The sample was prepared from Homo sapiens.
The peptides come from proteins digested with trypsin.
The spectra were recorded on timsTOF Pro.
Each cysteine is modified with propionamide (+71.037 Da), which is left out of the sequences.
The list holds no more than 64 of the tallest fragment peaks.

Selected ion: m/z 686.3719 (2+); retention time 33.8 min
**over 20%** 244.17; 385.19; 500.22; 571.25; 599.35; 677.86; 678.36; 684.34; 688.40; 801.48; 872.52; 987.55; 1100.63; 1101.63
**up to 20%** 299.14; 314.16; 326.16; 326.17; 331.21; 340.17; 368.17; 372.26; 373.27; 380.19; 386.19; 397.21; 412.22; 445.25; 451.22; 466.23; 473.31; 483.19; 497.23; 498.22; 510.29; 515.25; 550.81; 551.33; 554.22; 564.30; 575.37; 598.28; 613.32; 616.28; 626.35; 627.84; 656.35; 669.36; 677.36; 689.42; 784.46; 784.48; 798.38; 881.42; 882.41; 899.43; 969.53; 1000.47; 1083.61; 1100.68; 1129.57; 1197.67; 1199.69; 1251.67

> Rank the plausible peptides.
CPLDALNTTKPK
Assignment confidence: 0.99

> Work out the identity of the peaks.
[(244.17, "y2"), (326.17, "internal PLD"), (372.26, "y3"), (385.19, "b3"), (397.21, "internal PLDA"), (473.31, "y4"), (500.22, "b4"), (510.29, "internal PLDAL"), (550.81, "y10++"), (571.25, "b5"), (599.35, "y11++"), (613.32, "b11++"), (677.36, "prec-H2O++"), (677.86, "prec-NH3++"), (684.34, "b6"), (688.40, "y6"), (784.46, "y7-NH3"), (798.38, "b7"), (801.48, "y7"), (872.52, "y8"), (881.42, "b8-H2O"), (882.41, "b8-NH3"), (899.43, "b8"), (969.53, "y9-H2O"), (987.55, "y9"), (1000.47, "b9"), (1083.61, "y10-NH3"), (1100.63, "y10"), (1101.63, "y10 M+1"), (1197.67, "y11")]

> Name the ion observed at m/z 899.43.
Ion: b8. m/z: 899.43. Corresponds to the first 8 residues (CPLDALNT), charge 1+.